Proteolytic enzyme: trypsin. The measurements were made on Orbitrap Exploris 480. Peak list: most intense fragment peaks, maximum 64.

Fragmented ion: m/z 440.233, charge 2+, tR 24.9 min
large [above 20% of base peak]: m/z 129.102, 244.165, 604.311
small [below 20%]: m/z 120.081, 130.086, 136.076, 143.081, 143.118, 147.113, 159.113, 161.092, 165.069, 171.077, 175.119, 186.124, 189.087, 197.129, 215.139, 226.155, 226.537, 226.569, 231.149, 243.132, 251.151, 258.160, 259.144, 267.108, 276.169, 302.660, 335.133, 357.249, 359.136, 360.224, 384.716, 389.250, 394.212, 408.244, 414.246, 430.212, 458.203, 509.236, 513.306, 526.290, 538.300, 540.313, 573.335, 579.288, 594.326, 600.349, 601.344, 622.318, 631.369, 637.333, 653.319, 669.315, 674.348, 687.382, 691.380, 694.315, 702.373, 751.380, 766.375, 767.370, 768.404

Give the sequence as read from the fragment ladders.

Charge 2+ and m/z 440.233 put the neutral mass of the precursor at 878.451 Da.

y-ion ladder, read starting at the C-terminus, from H2O plus a proton (19.018):
y1 175.119: +156.101 = R
y2 276.169: +101.050 = T
y3 389.250: +113.081 = L/I
y5 637.333: +248.083 = possibly M(+15.99) + T (order not shown)
y6 766.375: +129.042 = E
Whole peptide (MH+) minus the last y ion: 113.08 = L/I

What the steps support is LE{248.083}LTR; they leave the rest open. Leu and Ile weigh the same, so both are written L.

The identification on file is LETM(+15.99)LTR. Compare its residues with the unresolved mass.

248.083 Da is TM(+15.99), whose residues add up to 248.083.
Its calculated mass is 878.453 Da, and the precursor gives 878.451.

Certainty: 0.85
Could also be: STNGYLPK (0.05)
Peak assignments (best match):
| m/z | ion |
|---|---|
| 175.12 | y1 |
| 215.14 | a2 |
| 243.13 | b2 |
| 258.16 | y2-H2O |
| 259.14 | y2-NH3 |
| 276.17 | y2 |
| 389.25 | y3 |
| 573.34 | y5-CH4SO |
| 637.33 | y5 |
| 702.37 | y6-CH4SO |
| 766.38 | y6 |